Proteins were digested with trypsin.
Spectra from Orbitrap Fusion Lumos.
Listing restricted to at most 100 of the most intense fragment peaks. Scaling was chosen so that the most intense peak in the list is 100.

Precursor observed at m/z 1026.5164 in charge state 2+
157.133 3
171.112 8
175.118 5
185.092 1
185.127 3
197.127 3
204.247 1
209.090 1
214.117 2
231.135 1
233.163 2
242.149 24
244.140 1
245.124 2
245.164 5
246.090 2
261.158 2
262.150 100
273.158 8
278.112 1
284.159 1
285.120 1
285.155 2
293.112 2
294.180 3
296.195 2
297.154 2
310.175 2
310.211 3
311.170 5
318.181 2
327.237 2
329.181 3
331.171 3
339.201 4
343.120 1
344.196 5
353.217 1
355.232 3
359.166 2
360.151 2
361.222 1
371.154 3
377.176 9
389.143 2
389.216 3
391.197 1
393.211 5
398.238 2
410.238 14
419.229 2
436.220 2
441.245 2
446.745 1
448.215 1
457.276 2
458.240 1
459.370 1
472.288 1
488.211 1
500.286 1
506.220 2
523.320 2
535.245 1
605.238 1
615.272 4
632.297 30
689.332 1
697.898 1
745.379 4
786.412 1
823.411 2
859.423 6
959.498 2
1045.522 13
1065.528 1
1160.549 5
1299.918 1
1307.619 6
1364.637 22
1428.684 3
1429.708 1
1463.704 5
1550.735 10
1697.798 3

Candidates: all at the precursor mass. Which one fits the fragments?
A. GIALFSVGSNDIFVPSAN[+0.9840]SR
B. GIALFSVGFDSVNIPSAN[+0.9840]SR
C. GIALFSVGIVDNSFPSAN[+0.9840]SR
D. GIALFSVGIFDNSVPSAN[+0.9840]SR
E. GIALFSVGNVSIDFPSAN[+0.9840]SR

Candidate B. Count the b and y ions that match: 14 for A, 18 for B, 14 for C, 14 for D and 14 for E.

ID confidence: high
Fragment matches: y1 at 175.118; y2 at 262.150; y3 at 377.176; y4 at 448.215; y5 at 535.245; y6 at 632.297; y7 at 745.379; y8 at 859.423; y10 at 1045.522; y11 at 1160.549; y12 at 1307.619; y13 at 1364.637; y14 at 1463.704; y15 at 1550.735; y16 at 1697.798; b2 at 171.112; b3 at 242.149; b4 at 355.232; y2-H2O at 244.140; y2-NH3 at 245.124; y3-H2O at 359.166; y3-NH3 at 360.151; y6-NH3 at 615.272; a4 at 327.237; int IA-CO at 157.133; int PS at 185.092; int IA at 185.127; int VN at 214.117; int LF-CO at 233.163; int LF at 261.158; int PSAN[+0.9840] at 371.154; int FSVG at 391.197; int ALFS at 419.229